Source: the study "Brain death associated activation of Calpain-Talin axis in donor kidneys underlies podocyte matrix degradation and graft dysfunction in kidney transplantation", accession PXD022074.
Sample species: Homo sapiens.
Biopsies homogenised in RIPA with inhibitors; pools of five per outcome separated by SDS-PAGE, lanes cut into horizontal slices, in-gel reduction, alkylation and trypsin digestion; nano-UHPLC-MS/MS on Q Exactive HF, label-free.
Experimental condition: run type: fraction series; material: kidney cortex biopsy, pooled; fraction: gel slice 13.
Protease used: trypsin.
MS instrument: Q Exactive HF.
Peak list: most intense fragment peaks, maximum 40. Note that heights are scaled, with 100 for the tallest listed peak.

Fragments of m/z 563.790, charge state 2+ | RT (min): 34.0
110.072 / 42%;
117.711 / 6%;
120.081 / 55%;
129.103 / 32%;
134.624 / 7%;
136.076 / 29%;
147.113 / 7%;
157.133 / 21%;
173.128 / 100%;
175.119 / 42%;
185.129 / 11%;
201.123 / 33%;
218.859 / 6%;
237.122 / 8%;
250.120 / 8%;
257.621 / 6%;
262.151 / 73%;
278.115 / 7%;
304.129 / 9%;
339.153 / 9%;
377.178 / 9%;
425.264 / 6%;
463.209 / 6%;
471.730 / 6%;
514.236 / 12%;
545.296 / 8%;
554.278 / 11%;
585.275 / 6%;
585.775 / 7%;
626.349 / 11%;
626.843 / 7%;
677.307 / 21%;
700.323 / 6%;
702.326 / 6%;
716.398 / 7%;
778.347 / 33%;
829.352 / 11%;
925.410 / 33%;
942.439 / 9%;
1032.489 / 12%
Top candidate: ALLEC[Carbamidomethyl]DHLR
Conf.: 95%
Modified residues: carbamidomethylation on C5; Formula: C47H79N15O15S; Monoisotopic mass: 1125.5601 Da; Matched intensity: 27%; Bond coverage: 5 of 8; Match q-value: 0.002; Protein: Solute carrier family 2, facilitated glucose transporter member 9 (SLC2A9, Q9NRM0); Position in protein: 32-40; Stretches of unproven order: A1-L2, C5-D6, H7-L8
Marked peaks:
imm H: 110.07
y1: 175.12
y7-NH3: 925.41
a2: 157.13
b2: 185.13
y6: 829.35
y7: 942.44
y5: 700.32
y7-NH3++: 463.21
y7++: 471.73
y3: 425.26
b6: 702.33
Likely also present: SLFTYHDSR (2+), giving b2 201.12, y2 262.15, y3 377.18, y4 514.24, y5 677.31, y6 778.35